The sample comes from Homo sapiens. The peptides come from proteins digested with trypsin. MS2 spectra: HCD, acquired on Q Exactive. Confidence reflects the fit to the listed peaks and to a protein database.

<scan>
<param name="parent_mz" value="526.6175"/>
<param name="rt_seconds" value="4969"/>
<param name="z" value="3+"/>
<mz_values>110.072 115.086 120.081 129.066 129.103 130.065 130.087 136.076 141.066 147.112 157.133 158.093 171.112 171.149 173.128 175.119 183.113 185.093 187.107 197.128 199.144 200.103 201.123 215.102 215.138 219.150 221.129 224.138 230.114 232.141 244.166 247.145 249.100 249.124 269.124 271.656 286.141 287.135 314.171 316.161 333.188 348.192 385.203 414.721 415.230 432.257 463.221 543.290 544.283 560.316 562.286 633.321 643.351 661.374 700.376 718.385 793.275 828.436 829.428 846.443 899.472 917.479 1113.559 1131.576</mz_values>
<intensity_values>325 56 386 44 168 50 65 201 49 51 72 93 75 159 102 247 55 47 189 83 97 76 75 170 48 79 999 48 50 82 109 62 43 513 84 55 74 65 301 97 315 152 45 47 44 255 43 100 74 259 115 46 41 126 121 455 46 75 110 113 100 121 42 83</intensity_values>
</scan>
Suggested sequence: TFVVDVAQGTQVTGR (very high)
Modified residues: none
Calculated monoisotopic mass: 1576.8209 Da
Mass error: +6.2 ppm
Explained intensity: 77%
Backbone bonds with an ion: 12 of 14
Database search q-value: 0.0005
From protein: Proliferation-associated protein 2G4 (PA2G4, Q9UQ80)
Protein positions: 124-138
Species: Homo sapiens
Order taken from the database: T1-F2, V6-A7
Peaks accounted for: 175.119 [y1] | 232.141 [y2] | 333.188 [y3] | 432.257 [y4] | 560.316 [y5] | 718.385 [y7] | 846.443 [y8] | 1131.576 [y11] | 249.124 [b2] | 348.192 [b3] | 562.286 [b5] | 917.479 [b9] | 158.093 [y1-17] | 316.161 [y3-17] | 415.230 [y4-17] | 543.290 [y5-17] | 271.656 [y5-18^2] | 700.376 [y7-18] | 828.436 [y8-18] | 414.721 [y8-18^2] | 1113.559 [y11-18] | 544.283 [b5-18] | 643.351 [b6-18] | 221.129 [a2] | 171.112 [int. VA] | 171.149 [int. VV-28] | 173.128 [int. VT-28] | 183.113 [int. VT-18] | 187.107 [int. VD-28] | 199.144 [int. VV] | 200.103 [int. AQ] | 201.123 [int. VT] | 215.102 [int. VD] | 219.150 [int. FV-28] | 230.114 [int. TQ] | 247.145 [int. FV] | 269.124 [int. QGT-18] | 286.141 [int. DVA] | 287.135 [int. QGT] | 314.171 [int. VVD] | 120.081 [immonium F]